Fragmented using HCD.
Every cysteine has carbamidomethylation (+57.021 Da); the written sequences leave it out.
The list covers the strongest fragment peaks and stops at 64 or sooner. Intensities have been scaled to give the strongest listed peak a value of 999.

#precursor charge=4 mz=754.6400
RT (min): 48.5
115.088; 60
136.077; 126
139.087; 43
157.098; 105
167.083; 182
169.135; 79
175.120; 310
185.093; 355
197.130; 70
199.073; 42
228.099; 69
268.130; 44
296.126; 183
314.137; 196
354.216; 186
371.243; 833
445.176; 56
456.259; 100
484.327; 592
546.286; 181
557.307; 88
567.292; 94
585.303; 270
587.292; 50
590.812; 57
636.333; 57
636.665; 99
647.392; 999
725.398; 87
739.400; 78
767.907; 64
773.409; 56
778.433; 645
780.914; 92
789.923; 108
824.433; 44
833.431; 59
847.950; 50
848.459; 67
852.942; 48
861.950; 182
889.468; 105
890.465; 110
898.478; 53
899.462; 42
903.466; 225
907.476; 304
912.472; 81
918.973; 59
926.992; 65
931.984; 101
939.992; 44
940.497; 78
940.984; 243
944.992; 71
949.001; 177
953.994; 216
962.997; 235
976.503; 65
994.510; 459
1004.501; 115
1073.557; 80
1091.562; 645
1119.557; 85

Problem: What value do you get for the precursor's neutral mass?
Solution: 3014.531 Da; that is (m/z − 1.00728) times 4.

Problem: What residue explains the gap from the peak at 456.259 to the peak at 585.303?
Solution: Taking the difference yields 129.044, in agreement with glutamate (E), residue mass 129.043.

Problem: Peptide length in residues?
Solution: Length: 28 residues.

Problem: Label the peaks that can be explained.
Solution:
  136.077 imm Y
  157.098 PS-CO internal
  167.083 PS-H2O internal
  169.135 PV-CO internal
  175.120 y1
  185.093 PS internal
  197.130 PV internal
  296.126 PSE-H2O internal
  314.137 PSE internal
  354.216 y3-NH3
  371.243 y3
  445.176 PSEM internal
  456.259 b4
  484.327 y4
  546.286 y9²⁺
  557.307 a5
  567.292 b5-H2O
  585.303 b5
  590.812 b11²⁺
  647.392 y5
  739.400 b14²⁺
  778.433 y6
  780.914 b15-H2O²⁺
  789.923 b15²⁺
  824.433 b16-H2O²⁺
  833.431 b16²⁺
  852.942 b17-H2O²⁺
  861.950 b17²⁺
  889.468 y7-H2O
  890.465 y7-H2O iso1
  903.466 b18-H2O²⁺
  907.476 y7
  912.472 b18²⁺
  953.994 b19-H2O²⁺
  962.997 b19²⁺
  976.503 y8-H2O
  994.510 y8
  1073.557 y9-H2O
  1091.562 y9
  1119.557 b22²⁺

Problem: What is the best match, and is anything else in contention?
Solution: EGLREPPGTSRPSLTSGTTPSEMYLPVR
Certainty: 99%

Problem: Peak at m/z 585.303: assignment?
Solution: What appears at m/z 585.303 is b5, namely the first 5 residues (EGLRE), charge 1+.

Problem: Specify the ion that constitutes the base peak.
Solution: m/z 647.392: y5, the last 5 residues (YLPVR), charge 1+.

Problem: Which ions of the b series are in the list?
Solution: b4, b5, b11, b14, b15, b16, b17, b18, b19 and b22.